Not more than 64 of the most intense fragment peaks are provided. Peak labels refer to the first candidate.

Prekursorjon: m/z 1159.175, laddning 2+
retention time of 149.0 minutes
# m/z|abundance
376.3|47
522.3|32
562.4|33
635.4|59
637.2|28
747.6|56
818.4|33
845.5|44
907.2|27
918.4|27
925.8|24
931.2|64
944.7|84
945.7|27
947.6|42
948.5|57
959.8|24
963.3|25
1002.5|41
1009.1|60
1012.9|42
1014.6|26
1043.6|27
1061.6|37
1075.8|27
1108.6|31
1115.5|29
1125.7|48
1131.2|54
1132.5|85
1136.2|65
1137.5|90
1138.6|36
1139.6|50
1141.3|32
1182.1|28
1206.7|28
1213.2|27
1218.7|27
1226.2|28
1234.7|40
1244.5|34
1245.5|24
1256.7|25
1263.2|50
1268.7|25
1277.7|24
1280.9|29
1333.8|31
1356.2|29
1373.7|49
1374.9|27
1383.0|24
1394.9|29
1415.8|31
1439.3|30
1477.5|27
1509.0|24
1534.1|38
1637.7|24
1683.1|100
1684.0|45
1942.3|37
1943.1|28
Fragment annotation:
376.3	y1
948.5	y6
1061.6	y7
1373.7	y10
1683.1	y13
963.3	y15 2+
522.3	b2
635.4	b3
845.5	b5
944.7	b6
1256.7	b9
1942.3	b15
1043.6	y7-H2O
945.7	b6 isotope
1684.0	y13 isotope
1943.1	b15 isotope
Best candidate: (tmt)-YELPLVIQALTNIEDK(tmt) [0.99]
Mods: a TMT 6/10/11-plex tag on the N-terminus and a TMT 6/10/11-plex tag on K16
Molecular formula: C101[13C]8H179N21[15N]2O31
Theoretical neutral mass: 2316.3346 Da
Matched intensity: 29%
Cleavages seen: 8 of 15
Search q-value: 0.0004
Source protein: Sodium-coupled neutral amino acid symporter 2 (SLC38A2, Q96QD8)

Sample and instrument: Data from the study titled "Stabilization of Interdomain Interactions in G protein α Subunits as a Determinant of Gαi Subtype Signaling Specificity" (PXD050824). Sample organism: Homo sapiens. Proximity-labeling proteomics compared the interaction partners of the closely related G protein subunits Gαi1 and Gαi2 to explain why Gαi1 engages targets such as PDZ-RhoGEF more strongly. Labeled proteins were digested on bead, multiplexed with TMT 11-plex and fractionated, so each run mixes all conditions. Proteins were subjected to digestion with trypsin. The instrument was Orbitrap Fusion, and the fragmentation method was CID. Fragment tolerance: 0.5 m/z.